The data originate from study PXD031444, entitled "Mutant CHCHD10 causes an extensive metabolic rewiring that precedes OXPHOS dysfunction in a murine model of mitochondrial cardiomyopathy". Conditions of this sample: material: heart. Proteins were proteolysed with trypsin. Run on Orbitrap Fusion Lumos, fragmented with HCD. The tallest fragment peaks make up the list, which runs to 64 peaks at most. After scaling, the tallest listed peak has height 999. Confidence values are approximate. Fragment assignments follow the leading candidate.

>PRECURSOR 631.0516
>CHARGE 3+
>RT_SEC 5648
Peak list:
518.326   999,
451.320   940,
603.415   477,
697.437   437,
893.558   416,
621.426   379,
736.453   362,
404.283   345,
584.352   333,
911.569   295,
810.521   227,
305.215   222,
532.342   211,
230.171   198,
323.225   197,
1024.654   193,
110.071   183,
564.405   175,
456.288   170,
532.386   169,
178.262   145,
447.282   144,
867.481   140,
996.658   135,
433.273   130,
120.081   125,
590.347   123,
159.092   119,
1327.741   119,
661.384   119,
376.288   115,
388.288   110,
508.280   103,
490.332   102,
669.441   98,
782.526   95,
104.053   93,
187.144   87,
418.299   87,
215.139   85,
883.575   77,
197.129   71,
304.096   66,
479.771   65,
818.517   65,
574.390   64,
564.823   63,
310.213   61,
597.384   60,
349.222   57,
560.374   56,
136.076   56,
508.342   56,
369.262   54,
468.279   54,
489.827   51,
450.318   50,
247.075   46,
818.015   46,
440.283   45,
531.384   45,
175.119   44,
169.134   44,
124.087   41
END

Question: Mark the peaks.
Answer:
m/z 451.320: y_1 +K(+304.21)
m/z 564.405: y_2 +L
m/z 621.426: y_3 +G
m/z 736.453: y_4 +D
m/z 369.262: b_3 +RIV
m/z 584.352: b_5 +SQ
m/z 697.437: b_6 +L
m/z 349.222: b_6++
m/z 810.521: b_7 +L
m/z 911.569: b_8 +T
m/z 1024.654: b_9 +L
m/z 1327.741: b_12 +MDG
m/z 603.415: y_3-H2O
m/z 893.558: b_8-H2O
m/z 447.282: b_8-H2O++
m/z 669.441: a_6
m/z 782.526: a_7
m/z 883.575: a_8
m/z 996.658: a_9
m/z 187.144: internal LT-CO
m/z 197.129: internal LT-H2O
m/z 215.139: internal LT
m/z 247.075: internal MD
m/z 304.096: internal MDG
m/z 104.053: immonium M
m/z 305.215: whole tag

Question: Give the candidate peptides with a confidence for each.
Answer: {"RIVSQLLTLMDGLK(+304.21)": "99%"}

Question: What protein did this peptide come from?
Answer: Transitional endoplasmic reticulum ATPase (Vcp, Q01853), residues 323 to 336.

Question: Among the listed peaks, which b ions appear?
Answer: b3, b5, b6, b7, b8, b9 and b12.